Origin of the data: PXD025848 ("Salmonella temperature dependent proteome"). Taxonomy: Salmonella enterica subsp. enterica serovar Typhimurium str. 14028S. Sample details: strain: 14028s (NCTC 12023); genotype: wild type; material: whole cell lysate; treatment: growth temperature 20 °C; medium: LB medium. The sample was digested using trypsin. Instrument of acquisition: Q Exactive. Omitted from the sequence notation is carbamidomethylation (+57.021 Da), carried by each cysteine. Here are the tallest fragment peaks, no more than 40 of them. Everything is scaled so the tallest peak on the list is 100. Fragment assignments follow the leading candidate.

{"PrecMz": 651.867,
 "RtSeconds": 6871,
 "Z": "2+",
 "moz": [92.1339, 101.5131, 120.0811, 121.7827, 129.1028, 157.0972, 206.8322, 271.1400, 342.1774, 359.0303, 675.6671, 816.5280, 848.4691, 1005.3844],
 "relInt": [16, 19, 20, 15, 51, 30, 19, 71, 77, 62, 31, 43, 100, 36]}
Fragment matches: 848.4691 (y8), 157.0972 (b1), 271.1400 (b2), 342.1774 (b3), 129.1028 (a1)
What it could be:
1. (+43.01)-INALETVTIASK (prob. 40%)
2. something unlisted (prob. 60%)